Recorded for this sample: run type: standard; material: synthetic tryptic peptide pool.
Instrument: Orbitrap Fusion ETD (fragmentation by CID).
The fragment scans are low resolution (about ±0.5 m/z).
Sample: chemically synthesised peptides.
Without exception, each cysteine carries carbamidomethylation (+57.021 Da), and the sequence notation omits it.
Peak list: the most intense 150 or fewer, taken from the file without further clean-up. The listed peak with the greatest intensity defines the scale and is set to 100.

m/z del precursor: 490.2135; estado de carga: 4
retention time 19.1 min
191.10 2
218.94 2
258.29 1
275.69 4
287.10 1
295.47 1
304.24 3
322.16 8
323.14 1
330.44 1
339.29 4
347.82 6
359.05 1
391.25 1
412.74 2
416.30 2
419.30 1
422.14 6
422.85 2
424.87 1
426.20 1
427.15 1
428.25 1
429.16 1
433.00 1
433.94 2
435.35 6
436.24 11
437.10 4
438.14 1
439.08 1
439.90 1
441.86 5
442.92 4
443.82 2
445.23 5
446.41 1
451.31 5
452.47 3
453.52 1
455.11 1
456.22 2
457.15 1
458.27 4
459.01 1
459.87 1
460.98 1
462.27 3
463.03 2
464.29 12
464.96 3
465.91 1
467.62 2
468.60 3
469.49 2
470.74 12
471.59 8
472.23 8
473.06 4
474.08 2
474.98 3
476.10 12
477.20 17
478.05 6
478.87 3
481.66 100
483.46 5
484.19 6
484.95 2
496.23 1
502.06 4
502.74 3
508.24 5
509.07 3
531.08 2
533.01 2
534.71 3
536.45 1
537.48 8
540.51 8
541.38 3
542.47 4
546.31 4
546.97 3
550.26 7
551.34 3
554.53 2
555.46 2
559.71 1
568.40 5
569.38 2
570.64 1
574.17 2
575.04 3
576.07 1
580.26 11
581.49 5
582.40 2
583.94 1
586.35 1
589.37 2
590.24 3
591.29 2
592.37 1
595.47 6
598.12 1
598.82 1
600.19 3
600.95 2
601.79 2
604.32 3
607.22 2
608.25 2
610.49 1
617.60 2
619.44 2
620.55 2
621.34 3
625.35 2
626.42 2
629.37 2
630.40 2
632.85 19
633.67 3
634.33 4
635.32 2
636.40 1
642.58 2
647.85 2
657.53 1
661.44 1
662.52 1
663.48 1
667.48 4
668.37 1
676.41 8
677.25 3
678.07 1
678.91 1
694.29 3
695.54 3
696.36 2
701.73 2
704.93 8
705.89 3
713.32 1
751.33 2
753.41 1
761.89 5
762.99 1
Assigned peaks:
| m/z | ion |
|---|---|
| 322.16 | y2 |
| 436.24 | y3 |
| 437.10 | y3+i |
| 550.26 | y4 |
| 551.34 | y4+i |
| 607.22 | y5 |
| 632.85 | b11(2+) |
| 694.29 | y6 |
Peptide: GVSMKHYDCGESGNNFR 99%
Chemical formula: C80H120N26O28S2; Precursor error: +2.1 ppm; Cleavages seen: 5 of 16; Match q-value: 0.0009; Observed mass: 1956.825 Da; Specificity: one end was not made by the enzyme